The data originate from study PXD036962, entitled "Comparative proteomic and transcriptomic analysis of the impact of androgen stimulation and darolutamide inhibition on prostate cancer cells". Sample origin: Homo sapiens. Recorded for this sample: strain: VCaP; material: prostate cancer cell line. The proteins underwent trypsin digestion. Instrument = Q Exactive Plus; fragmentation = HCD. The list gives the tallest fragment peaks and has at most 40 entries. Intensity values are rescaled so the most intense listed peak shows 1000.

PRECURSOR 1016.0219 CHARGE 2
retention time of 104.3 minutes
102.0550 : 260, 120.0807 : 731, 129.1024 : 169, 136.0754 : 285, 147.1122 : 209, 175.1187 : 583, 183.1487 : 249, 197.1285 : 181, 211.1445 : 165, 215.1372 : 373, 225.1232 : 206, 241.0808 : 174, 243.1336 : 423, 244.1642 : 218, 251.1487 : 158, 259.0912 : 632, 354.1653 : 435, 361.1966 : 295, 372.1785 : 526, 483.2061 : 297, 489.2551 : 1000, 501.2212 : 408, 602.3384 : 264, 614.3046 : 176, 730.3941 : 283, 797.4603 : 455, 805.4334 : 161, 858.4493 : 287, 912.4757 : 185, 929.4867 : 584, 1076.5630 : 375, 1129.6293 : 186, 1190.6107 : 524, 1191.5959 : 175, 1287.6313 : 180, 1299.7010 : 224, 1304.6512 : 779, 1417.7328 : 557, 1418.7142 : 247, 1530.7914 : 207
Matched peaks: 175.1187 is y1 +R, 361.1966 is y2 +W, 489.2551 is y4 +GA, 602.3384 is y5 +I, 730.3941 is y6 +Q, 858.4493 is y7 +Q, 929.4867 is y8 +A, 1076.5630 is y9 +F, 1190.6107 is y10 +N, 1304.6512 is y11 +N, 1417.7328 is y12 +L, 1530.7914 is y13 +L, 243.1336 is b2 +EI, 372.1785 is b3 +E, 501.2212 is b4 +E, 614.3046 is b5 +L, 912.4757 is y8-NH3, 1287.6313 is y11-NH3, 225.1232 is b2-H2O, 354.1653 is b3-H2O, 483.2061 is b4-H2O, 102.0550 is a1, 215.1372 is a2, 241.0808 is internal EE-H2O, 259.0912 is internal EE, 120.0807 is immonium F
Peptide call: EIEELLNNFAQQIGAWR, 0.99
Modified residues: none
Molecular formula: C91H139N25O28
Precursor mass error: +3.5 ppm
Share of listed intensity explained: 78%
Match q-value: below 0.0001
Protein: Exportin-6 (XPO6, Q96QU8)
Position in protein: 30-46
Taxon: Homo sapiens
Observed mass: 2030.029 Da
Order taken from the database: E1-I2, G14-A15